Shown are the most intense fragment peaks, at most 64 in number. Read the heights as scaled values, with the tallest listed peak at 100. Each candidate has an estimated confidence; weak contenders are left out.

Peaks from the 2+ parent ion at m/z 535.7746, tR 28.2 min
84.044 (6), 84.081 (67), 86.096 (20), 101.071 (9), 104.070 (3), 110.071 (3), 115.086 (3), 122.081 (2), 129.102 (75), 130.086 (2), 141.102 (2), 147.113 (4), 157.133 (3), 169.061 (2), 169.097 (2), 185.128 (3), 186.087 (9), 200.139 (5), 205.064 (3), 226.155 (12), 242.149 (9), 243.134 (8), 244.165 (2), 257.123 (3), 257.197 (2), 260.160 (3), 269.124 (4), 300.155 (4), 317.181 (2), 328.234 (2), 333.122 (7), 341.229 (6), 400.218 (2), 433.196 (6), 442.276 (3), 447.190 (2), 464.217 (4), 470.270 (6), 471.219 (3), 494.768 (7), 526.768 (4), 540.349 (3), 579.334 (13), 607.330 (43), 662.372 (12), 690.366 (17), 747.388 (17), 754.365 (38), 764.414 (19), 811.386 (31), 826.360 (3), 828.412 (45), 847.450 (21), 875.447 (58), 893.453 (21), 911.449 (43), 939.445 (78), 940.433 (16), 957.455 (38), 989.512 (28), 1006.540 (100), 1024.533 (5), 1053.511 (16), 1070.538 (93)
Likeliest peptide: IAREHM(ox)GQL (confident)
Modified residues: oxidation on M6
Formula: C44H75N15O14S
Mass error: +0.7 ppm
Bonds covered: 8 of 8
From protein: Eukaryotic translation initiation factor 4 gamma 1 (EIF4G1, Q04637)
Observed mass: 1069.535 Da
Stretches of unproven order: none
What each peak is:
84.044 6 immonium E-H2O
84.081 67 n/a
86.096 20 immonium L/I
101.071 9 immonium Q
104.070 3 n/a
110.071 3 immonium H
115.086 3 n/a
122.081 2 n/a
129.102 75 n/a
130.086 2 n/a
141.102 2 n/a
147.113 4 n/a
157.133 3 a2
169.061 2 n/a
169.097 2 n/a
185.128 3 b2
186.087 9 n/a
200.139 5 n/a
205.064 3 n/a
226.155 12 n/a
242.149 9 y2-H2O
243.134 8 y2-NH3
244.165 2 n/a
257.123 3 n/a
257.197 2 n/a
260.160 3 y2
269.124 4 n/a
300.155 4 y3-NH3
317.181 2 y3
328.234 2 n/a
333.122 7 int(M(ox)GQ)
341.229 6 b3
400.218 2 y4-CH4SO
433.196 6 n/a
442.276 3 a4
447.190 2 y4-NH3
464.217 4 y4
470.270 6 b4
471.219 3 n/a
494.768 7 n/a
526.768 4 p-H2O^2
540.349 3 n/a
579.334 13 a5
607.330 43 b5
662.372 12 n/a
690.366 17 b6-CH4SO
747.388 17 b7-CH4SO
754.365 38 b6
764.414 19 n/a
811.386 31 b7
826.360 3 n/a
828.412 45 n/a
847.450 21 n/a
875.447 58 b8-CH4SO
893.453 21 y8-CH4SO
911.449 43 a8
939.445 78 b8
940.433 16 y8-NH3
957.455 38 y8
989.512 28 n/a
1006.540 100 n/a
1024.533 5 n/a
1053.511 16 n/a
1070.538 93 p

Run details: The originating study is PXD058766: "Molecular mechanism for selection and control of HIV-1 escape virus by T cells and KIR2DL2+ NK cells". Species listed for the study: Homo sapiens and Human immunodeficiency virus 1. Sample conditions: strain: CD4.221-C*12:02; material: B lymphoblastoid cells; treatment: HIV-1 NL4-3 infection; genotype: virus wild type; time: 3 days post infection; extract: HLA class I peptides (W6/32 immunoprecipitation); fraction: odd fraction pool. The peptides were analyzed without enzymatic digestion. Spectra were acquired on Q Exactive HF.